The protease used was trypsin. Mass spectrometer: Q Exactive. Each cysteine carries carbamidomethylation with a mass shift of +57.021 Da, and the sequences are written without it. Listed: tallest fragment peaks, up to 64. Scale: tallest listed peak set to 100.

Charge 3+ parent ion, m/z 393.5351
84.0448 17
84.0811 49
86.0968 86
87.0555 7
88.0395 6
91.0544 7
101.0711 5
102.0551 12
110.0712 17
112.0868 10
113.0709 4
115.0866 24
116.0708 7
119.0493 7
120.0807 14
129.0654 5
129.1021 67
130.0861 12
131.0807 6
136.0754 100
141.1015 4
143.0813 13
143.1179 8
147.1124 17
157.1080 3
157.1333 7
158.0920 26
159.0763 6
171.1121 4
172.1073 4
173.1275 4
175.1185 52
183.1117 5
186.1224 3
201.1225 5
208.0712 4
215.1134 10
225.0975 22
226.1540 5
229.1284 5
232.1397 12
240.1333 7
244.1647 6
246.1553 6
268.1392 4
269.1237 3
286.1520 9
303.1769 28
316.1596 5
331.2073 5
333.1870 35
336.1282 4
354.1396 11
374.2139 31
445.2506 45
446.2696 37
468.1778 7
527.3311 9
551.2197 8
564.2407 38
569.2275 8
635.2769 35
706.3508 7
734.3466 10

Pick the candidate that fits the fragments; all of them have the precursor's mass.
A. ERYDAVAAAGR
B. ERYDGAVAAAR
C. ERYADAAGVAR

A

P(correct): 0.99
Fragment annotation: Imm-E-H2O at 84.0448, Imm-D at 88.0395, a1+ at 102.0551, Imm-R-NH3 at 112.0868, Imm-Y at 136.0754, y1-H2O+ at 157.1080, y1-NH3+ at 158.0920, y1+ at 175.1185, y2-NH3+ at 215.1134, y2+ at 232.1397, b2-H2O+ at 268.1392, b2-NH3+ at 269.1237, b2+ at 286.1520, y3+ at 303.1769, y4+ at 374.2139, y5+ at 445.2506, b4+ at 564.2407, b5+ at 635.2769, a6+ at 706.3508, b6+ at 734.3466